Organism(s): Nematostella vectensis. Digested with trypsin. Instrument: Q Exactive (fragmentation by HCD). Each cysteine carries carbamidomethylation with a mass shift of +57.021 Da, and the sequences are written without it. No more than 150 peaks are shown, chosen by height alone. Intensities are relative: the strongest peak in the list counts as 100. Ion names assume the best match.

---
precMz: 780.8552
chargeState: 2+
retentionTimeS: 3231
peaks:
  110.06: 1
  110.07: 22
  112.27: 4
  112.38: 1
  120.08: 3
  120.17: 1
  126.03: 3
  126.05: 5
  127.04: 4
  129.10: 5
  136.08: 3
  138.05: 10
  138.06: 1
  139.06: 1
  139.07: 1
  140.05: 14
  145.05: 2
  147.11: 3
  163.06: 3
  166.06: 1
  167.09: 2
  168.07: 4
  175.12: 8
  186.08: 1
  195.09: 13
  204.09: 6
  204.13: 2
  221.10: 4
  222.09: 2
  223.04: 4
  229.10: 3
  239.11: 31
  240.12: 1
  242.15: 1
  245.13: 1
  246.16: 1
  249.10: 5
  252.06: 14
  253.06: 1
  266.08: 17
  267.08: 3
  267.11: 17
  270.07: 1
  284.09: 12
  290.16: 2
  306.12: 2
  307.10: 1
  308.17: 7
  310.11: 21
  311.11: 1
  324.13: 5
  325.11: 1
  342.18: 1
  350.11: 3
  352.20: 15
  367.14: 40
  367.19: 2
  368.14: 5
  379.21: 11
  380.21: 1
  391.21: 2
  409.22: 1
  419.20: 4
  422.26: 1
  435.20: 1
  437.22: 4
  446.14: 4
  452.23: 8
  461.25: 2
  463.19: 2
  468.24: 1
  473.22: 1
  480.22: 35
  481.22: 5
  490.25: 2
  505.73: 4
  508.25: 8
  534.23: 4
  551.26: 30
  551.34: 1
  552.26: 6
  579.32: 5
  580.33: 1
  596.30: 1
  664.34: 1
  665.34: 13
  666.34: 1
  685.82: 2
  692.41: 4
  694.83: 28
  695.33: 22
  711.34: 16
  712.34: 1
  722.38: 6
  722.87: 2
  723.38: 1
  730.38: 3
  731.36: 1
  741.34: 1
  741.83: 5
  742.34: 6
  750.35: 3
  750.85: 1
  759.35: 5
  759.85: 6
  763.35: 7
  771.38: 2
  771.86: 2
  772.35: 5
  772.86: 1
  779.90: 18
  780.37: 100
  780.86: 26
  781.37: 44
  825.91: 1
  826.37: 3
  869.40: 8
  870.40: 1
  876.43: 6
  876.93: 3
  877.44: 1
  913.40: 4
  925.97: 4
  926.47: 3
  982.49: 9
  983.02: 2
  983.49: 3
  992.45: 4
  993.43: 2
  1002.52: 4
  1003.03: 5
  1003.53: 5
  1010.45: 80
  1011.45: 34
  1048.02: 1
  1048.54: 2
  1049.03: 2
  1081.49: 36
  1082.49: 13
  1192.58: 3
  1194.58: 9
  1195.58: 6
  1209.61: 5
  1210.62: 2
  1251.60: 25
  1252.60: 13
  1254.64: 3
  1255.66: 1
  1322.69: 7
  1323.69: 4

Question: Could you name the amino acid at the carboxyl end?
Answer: Arginine (R).

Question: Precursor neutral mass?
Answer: Multiplying (m/z − 1.00728) by 2 gives a neutral mass of 1559.696 Da.

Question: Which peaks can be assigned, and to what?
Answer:
* 175.12 = y1 +R
* 246.16 = y2 +A
* 461.25 = y4 +SQ
* 711.34 = y6 +SY
* 826.37 = y7 +D
* 913.40 = y8 +S
* 1010.45 = y9 +P
* 505.73 = y9^2
* 1081.49 = y10 +A
* 1194.58 = y11 +L
* 1251.60 = y12 +G
* 694.83 = y13^2 +H
* 310.11 = b2 +(carb)-EH
* 367.14 = b3 +G
* 480.22 = b4 +L
* 551.26 = b5 +A
* 992.45 = y9-H2O
* 993.43 = y9-NH3
* 685.82 = y13-H2O^2
* 452.23 = a4
* 780.86 = parent^2
* 167.09 = int HG-CO
* 195.09 = int HG
* 242.15 = int GLA
* 308.17 = int HGL
* 379.21 = int HGLA
* 110.07 = imm. H
* 136.08 = imm. Y
* 311.11 = b2 isotope
* 368.14 = b3 isotope
* 380.21 = int HGLA isotope
* 481.22 = b4 isotope
* 552.26 = b5 isotope
* 695.33 = y13^2 isotope
* 712.34 = y6 isotope
* 1011.45 = y9 isotope
* 1082.49 = y10 isotope
* 1195.58 = y11 isotope
* 1252.60 = y12 isotope

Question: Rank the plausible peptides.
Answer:
1) (carb)-EHGLAPSDSYSQAR	90%

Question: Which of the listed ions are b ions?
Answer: b2, b3, b4 and b5.

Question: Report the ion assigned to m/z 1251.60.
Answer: The ion observed at m/z 1251.60 is y12. It represents the last 12 residues (GLAPSDSYSQAR), charge 1+.